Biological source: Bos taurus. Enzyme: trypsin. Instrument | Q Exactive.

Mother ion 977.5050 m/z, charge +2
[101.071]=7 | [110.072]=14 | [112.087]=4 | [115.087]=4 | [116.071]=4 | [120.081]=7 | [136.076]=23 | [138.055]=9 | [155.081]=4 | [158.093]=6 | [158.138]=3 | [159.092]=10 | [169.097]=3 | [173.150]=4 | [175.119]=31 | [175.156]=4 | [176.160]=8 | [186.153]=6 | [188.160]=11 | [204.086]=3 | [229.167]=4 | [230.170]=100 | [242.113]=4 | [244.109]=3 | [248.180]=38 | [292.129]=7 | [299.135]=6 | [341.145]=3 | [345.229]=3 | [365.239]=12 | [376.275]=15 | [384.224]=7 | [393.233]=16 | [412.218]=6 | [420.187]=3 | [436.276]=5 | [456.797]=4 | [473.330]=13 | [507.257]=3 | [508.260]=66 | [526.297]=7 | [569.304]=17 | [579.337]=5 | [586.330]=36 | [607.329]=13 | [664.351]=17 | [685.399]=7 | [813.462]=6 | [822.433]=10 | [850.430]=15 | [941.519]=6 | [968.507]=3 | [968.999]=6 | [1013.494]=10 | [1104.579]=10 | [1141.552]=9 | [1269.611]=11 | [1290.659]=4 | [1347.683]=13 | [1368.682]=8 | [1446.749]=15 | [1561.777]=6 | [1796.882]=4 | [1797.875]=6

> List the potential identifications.
- [TMT6plex]-YGVDWYQQVPGSGLR	very strong, 99%

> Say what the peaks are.
101.071	imm. Q
112.087	imm. R-NH3
136.076	imm. Y
158.093	y1-NH3
159.092	imm. W
175.119	y1
230.170	cleaved tag
242.113	PGS internal
299.135	PGSG internal
365.239	a1
393.233	b1
412.218	PGSGL internal
420.187	YQQ internal
569.304	y6-NH3
586.330	y6
664.351	b4
685.399	y7
813.462	y8
822.433	a5
850.430	b5
941.519	y9
968.507	p-H2O(2+)
968.999	p-NH3(2+)
1013.494	b6
1104.579	y10
1141.552	b7
1269.611	b8
1290.659	y11
1368.682	b9
1561.777	y14